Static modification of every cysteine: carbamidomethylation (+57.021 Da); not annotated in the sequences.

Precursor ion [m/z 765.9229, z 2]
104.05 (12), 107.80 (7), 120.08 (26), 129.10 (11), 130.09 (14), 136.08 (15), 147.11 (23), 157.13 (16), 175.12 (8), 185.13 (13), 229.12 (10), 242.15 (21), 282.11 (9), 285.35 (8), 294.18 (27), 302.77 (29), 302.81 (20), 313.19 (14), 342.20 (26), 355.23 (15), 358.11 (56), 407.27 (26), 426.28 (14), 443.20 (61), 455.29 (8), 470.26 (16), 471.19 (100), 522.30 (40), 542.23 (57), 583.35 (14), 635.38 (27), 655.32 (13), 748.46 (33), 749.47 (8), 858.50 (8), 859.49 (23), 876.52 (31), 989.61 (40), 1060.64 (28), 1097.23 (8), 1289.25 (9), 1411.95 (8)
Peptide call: [-17.0265]-QDMLALQIIDLFK
Estimated probability: 99%
Next best: -
Modifications: cyclisation to pyroglutamate on the N-terminus | Elemental formula: C71H115N15O20S | Calculated mass: 1529.8164 Da | Error: +9.7 ppm | Intensity explained: 84% | Precursor neutral mass: 1529.831 Da
Fragment annotation: y1+ (147.11), y2+ (294.18), y3+ (407.27), y4+ (522.30), y5+ (635.38), y6+ (748.46), y7+ (876.52), y8+ (989.61), y9+ (1060.64), b3+ (358.11), b4+ (471.19), b5+ (542.23), b6+ (655.32), y1-H2O+ (129.10), y1-NH3+ (130.09), y7-NH3+ (859.49), a4+ (443.20), int. LA-CO (157.13), int. LA (185.13), int. ID (229.12), int. LQ (242.15), int. ALQ (313.19), int. IID (342.20), int. LQI (355.23), int. LALQ (426.28), int. IIDL (455.29), int. QIID (470.26), M immonium (104.05), F immonium (120.08)

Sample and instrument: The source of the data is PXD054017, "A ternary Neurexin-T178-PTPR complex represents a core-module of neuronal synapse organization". Organisms in this study: Mus musculus and Rattus norvegicus. Digestion was done with trypsin. Which fragmentation method? HCD.